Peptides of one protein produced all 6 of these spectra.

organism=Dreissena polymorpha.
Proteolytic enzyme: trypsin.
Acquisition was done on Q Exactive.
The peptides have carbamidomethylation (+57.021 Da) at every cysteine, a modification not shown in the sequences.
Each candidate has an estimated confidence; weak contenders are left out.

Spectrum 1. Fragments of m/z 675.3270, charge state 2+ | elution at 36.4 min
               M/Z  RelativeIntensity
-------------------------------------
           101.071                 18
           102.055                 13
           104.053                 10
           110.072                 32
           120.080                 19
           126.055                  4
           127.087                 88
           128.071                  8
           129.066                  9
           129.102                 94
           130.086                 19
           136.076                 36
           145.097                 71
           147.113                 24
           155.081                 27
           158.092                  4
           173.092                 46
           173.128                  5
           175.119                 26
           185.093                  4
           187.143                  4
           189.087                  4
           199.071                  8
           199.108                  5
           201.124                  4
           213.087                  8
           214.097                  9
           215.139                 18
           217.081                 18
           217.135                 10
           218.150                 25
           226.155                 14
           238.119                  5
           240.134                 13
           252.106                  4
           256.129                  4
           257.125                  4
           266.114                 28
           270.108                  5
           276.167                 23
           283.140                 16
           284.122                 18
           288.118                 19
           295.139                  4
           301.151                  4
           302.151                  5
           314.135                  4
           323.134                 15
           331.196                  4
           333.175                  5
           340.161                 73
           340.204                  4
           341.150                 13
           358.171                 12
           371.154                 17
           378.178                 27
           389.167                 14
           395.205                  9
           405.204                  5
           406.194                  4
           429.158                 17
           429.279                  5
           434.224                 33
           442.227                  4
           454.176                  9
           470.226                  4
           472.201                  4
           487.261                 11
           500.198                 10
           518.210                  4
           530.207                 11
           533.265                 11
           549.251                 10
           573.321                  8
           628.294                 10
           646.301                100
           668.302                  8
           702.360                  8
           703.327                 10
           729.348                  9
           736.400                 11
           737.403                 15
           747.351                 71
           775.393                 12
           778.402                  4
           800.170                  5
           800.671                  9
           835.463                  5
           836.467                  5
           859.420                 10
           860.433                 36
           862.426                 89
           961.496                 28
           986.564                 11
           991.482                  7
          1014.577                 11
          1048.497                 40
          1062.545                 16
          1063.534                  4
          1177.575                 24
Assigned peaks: 175.119 -> y1; 276.167 -> y2; 533.265 -> y4; 775.393 -> y6; 862.426 -> y7; 961.496 -> y8; 1062.545 -> y9; 1177.575 -> y10; 173.092 -> b2; 288.118 -> b3; 389.167 -> b4; 158.092 -> y1-NH3; 155.081 -> b2-H2O; 270.108 -> b3-H2O; 371.154 -> b4-H2O; 470.226 -> b5-H2O; 145.097 -> a2; 101.071 -> Q immonium; 102.055 -> E immonium
What it could be: {"TADTVSELQETR": "90%"}

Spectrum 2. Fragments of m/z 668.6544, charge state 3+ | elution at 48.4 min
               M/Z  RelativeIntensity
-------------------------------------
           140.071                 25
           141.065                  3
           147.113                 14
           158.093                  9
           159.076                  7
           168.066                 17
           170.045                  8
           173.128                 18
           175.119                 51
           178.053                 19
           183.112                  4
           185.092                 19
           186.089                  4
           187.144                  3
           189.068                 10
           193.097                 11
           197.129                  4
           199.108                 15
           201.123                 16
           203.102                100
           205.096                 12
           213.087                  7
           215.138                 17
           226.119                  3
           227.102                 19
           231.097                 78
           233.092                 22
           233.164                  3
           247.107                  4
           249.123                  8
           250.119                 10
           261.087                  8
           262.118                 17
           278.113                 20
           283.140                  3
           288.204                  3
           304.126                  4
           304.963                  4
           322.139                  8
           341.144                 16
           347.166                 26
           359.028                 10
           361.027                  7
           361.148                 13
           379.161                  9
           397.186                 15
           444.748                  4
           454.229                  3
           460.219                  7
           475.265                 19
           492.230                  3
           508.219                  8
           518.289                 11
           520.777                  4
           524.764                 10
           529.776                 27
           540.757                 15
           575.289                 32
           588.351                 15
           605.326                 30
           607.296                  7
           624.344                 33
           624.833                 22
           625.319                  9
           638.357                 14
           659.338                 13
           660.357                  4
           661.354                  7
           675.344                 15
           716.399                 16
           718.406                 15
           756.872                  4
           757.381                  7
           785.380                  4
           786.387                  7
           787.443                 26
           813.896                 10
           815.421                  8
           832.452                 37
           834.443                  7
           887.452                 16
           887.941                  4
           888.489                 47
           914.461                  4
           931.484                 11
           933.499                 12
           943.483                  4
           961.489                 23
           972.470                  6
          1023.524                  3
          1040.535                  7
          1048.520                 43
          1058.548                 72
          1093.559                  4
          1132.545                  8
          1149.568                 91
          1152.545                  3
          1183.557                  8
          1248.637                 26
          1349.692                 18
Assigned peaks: 175.119 -> y1; 347.166 -> y3; 475.265 -> y4; 588.351 -> y5; 716.399 -> y6; 787.443 -> y7; 888.489 -> y8; 444.748 -> y8++; 1048.520 -> y9; 524.764 -> y9++; 1149.568 -> y10; 575.289 -> y10++; 1248.637 -> y11; 1349.692 -> y12; 675.344 -> y12++; 756.872 -> y13++; 785.380 -> y14++; 813.896 -> y15++; 231.097 -> b2; 158.093 -> y1-NH3; 1132.545 -> y10-NH3; 213.087 -> b2-H2O; 203.102 -> a2; 173.128 -> internal-TV-CO; 183.112 -> internal-TV-H2O; 201.123 -> internal-TV; 205.096 -> internal-FG; 262.118 -> internal-FGG; 278.113 -> internal-GGY; 304.126 -> internal-GYT-H2O; 322.139 -> internal-GYT; 379.161 -> internal-GGYT
What it could be: {"TEFGGYTVTCTAQLKGDR": "99%"}

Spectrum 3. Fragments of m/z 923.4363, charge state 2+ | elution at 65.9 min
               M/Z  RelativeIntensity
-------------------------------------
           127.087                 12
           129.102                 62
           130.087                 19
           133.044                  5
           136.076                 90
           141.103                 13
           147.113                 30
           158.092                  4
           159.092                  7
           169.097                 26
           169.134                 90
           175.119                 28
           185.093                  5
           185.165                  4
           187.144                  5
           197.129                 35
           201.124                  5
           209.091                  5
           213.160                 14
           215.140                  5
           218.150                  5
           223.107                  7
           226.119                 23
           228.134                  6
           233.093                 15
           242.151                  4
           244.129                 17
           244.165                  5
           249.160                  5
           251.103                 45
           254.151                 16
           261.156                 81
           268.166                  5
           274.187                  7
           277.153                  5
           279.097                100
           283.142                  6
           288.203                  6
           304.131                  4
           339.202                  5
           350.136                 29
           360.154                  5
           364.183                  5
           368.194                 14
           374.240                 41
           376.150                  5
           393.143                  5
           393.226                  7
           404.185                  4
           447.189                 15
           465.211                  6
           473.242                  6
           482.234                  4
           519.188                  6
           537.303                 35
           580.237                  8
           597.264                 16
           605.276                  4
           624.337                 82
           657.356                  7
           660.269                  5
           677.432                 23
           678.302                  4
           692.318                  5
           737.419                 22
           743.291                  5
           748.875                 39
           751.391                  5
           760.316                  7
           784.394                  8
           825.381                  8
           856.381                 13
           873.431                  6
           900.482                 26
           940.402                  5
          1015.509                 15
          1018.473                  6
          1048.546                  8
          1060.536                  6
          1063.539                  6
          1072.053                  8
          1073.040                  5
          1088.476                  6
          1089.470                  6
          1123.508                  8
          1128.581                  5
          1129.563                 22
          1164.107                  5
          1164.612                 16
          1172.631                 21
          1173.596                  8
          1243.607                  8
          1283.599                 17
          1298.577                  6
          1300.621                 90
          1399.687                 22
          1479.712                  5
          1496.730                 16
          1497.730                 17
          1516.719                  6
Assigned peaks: 147.113 -> y1; 261.156 -> y2; 374.240 -> y3; 537.303 -> y4; 624.337 -> y5; 737.419 -> y6; 900.482 -> y7; 1015.509 -> y8; 1129.563 -> y9; 1243.607 -> y10; 1300.621 -> y11; 1399.687 -> y12; 1496.730 -> y13; 748.875 -> y13++; 784.394 -> y14++; 279.097 -> b2; 350.136 -> b3; 447.189 -> b4; 129.102 -> y1-H2O; 130.087 -> y1-NH3; 244.129 -> y2-NH3; 1283.599 -> y11-NH3; 1479.712 -> y13-NH3; 251.103 -> a2; 141.103 -> internal-AP-CO; 169.097 -> internal-AP; 169.134 -> internal-PV-CO; 197.129 -> internal-PV; 201.124 -> internal-IS; 228.134 -> internal-LN; 249.160 -> internal-YI-CO; 254.151 -> internal-PVG; 268.166 -> internal-APV; 277.153 -> internal-YI; 368.194 -> internal-PVGN; 393.143 -> internal-NDY; 482.234 -> internal-PVGNN; 597.264 -> internal-PVGNND; 136.076 -> Y immonium; 1497.730 -> y13 13C
What it could be: {"YDAPVGNNDYISYLNK": "99%"}

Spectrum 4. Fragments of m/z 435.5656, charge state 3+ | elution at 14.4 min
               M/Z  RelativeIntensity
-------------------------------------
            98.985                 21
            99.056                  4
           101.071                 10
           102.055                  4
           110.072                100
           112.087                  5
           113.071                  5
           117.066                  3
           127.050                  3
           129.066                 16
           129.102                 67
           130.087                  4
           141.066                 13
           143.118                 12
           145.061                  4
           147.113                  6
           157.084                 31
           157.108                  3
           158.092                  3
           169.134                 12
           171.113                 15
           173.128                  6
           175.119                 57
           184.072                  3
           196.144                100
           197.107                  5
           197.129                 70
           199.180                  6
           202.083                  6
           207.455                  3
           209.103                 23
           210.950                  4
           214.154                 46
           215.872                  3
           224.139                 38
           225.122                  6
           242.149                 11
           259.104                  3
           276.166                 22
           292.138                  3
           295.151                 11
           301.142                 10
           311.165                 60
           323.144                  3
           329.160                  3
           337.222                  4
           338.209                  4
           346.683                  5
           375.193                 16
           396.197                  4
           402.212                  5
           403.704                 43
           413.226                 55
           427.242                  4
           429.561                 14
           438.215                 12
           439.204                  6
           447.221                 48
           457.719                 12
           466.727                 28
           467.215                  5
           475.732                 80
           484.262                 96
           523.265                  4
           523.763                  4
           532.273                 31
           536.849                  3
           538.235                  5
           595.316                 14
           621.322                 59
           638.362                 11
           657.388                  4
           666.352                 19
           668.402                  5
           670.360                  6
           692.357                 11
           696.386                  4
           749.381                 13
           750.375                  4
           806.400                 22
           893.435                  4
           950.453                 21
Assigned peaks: 175.119 -> y1; 276.166 -> y2; 413.226 -> y3; 484.262 -> y4; 621.322 -> y5; 311.165 -> y5++; 692.357 -> y6; 346.683 -> y6++; 749.381 -> y7; 375.193 -> y7++; 806.400 -> y8; 403.704 -> y8++; 893.435 -> y9; 447.221 -> y9++; 950.453 -> y10; 475.732 -> y10++; 532.273 -> y11++; 242.149 -> b2; 157.108 -> y1-H2O; 158.092 -> y1-NH3; 396.197 -> y3-NH3; 466.727 -> y10-H2O++; 467.215 -> y10-NH3++; 523.265 -> y11-H2O++; 523.763 -> y11-NH3++; 224.139 -> b2-H2O; 225.122 -> b2-NH3; 337.222 -> b3-H2O; 338.209 -> b3-NH3; 595.316 -> b7-H2O; 666.352 -> b8-H2O; 402.212 -> b9-H2O++; 101.071 -> a1; 214.154 -> a2; 429.561 -> prec-H2O+++; 117.066 -> internal-GS-CO; 127.050 -> internal-GS-H2O; 129.066 -> internal-GA; 143.118 -> internal-LG-CO; 145.061 -> internal-GS; 171.113 -> internal-LG; 184.072 -> internal-GSG-H2O; 202.083 -> internal-GSG; 209.103 -> internal-AH; 259.104 -> internal-GSGG; 323.144 -> internal-GGAH; 110.072 -> H immonium; 112.087 -> R-NH3 immonium
What it could be: {"QLLGSGGAHAHTR": "99%"}

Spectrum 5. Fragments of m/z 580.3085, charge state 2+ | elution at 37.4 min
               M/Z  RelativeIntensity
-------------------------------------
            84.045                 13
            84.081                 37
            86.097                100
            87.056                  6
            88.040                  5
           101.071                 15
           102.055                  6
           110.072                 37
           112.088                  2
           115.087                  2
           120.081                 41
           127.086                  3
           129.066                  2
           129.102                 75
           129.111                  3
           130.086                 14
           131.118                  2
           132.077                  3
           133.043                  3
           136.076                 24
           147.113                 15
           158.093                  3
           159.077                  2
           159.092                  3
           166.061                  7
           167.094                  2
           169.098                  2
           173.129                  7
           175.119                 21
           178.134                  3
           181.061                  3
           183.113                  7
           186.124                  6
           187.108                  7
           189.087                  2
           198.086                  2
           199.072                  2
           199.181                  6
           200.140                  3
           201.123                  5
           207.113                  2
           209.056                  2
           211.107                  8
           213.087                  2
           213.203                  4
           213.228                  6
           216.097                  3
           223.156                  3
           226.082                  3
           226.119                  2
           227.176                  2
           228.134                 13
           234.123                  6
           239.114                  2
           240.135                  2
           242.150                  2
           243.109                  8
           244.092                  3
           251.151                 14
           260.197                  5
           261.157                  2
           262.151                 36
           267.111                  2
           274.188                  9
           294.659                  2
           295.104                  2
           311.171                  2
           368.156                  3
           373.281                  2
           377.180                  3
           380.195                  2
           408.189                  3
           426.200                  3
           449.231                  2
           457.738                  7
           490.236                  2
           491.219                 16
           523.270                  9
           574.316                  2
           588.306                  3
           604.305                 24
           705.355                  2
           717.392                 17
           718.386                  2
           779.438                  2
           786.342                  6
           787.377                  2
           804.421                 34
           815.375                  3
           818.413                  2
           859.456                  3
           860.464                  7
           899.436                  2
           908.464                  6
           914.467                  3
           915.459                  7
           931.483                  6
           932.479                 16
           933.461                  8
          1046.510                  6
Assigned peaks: 175.119 -> y1; 262.151 -> y2; 377.180 -> y3; 491.219 -> y4; 604.305 -> y5; 717.392 -> y6; 804.421 -> y7; 932.479 -> y8; 1046.510 -> y9; 228.134 -> b2; 158.093 -> y1-NH3; 914.467 -> y8-H2O; 915.459 -> y8-NH3; 457.738 -> y8-H2O++; 211.107 -> b2-NH3; 426.200 -> b4-NH3; 200.140 -> a2; 84.045 -> Q-NH3 immonium; 86.097 -> L/I immonium; 87.056 -> N immonium; 88.040 -> D immonium; 101.071 -> Q immonium; 112.088 -> R-NH3 immonium
What it could be: {"INQSLLNDSR": "99%"}

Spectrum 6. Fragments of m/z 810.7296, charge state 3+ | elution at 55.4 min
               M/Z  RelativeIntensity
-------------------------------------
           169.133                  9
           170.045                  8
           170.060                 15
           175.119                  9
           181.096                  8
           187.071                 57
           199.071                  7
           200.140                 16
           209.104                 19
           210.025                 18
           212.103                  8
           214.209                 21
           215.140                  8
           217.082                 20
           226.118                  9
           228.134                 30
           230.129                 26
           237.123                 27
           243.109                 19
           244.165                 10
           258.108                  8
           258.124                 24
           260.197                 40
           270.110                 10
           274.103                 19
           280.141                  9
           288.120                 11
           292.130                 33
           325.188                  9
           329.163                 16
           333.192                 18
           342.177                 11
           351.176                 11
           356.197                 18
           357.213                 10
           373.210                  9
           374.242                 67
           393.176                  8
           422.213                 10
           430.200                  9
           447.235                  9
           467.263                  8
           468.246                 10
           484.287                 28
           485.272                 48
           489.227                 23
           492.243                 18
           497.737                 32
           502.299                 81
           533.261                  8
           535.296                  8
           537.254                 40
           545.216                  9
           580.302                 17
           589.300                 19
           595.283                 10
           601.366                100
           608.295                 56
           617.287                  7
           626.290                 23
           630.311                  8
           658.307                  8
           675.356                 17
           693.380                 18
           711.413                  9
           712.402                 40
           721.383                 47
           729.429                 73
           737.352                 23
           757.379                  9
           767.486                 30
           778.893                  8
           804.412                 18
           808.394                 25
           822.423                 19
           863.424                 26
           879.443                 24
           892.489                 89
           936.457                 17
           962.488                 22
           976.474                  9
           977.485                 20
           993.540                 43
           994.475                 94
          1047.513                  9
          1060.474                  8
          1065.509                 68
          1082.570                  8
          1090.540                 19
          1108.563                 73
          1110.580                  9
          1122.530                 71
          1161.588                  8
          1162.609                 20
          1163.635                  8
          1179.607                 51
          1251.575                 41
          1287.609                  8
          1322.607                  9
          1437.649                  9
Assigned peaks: 260.197 -> y2; 374.242 -> y3; 502.299 -> y4; 601.366 -> y5; 729.429 -> y6; 892.489 -> y7; 993.540 -> y8; 1108.563 -> y9; 1179.607 -> y10; 258.124 -> b2; 329.163 -> b3; 537.254 -> b5; 608.295 -> b6; 721.383 -> b7; 822.423 -> b8; 879.443 -> b9; 994.475 -> b10; 497.737 -> b10++; 1065.509 -> b11; 533.261 -> b11++; 1122.530 -> b12; 1251.575 -> b13; 626.290 -> b13++; 1322.607 -> b14; 1437.649 -> b15; 357.213 -> y3-NH3; 484.287 -> y4-H2O; 485.272 -> y4-NH3; 712.402 -> y6-NH3; 1090.540 -> y9-H2O; 1161.588 -> y10-H2O; 804.412 -> b8-H2O; 976.474 -> b10-H2O; 1047.513 -> b11-H2O; 617.287 -> b13-H2O++; 230.129 -> a2; 580.302 -> a6; 693.380 -> a7; 187.071 -> internal-DA; 199.071 -> internal-DT-H2O; 200.140 -> internal-QV-CO; 209.104 -> internal-AH; 215.140 -> internal-LT; 217.082 -> internal-DT; 228.134 -> internal-QV; 243.109 -> internal-QN; 258.108 -> internal-AGE; 270.110 -> internal-ADT-H2O; 274.103 -> internal-TGD; 280.141 -> internal-AAH; 288.120 -> internal-ADT; 292.130 -> internal-YQ; 342.177 -> internal-VQN; 351.176 -> internal-AAAH; 393.176 -> internal-TYQ; 492.243 -> internal-TYQV
What it could be: {"WAAAHALTGDAGEADTYQVQNLK": "99%"}

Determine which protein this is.
Uncharacterized protein (DPMN_186676, A0A9D4I6R0).

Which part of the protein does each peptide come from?
INQSLLNDSR (149-158), TEFGGYTVTCTAQLKGDR (350-367), TADTVSELQETR (368-379), WAAAHALTGDAGEADTYQVQNLK (508-530), YDAPVGNNDYISYLNK (702-717), QLLGSGGAHAHTR (795-807).

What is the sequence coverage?
The protein has 932 residues and they cover 92 of them (10%).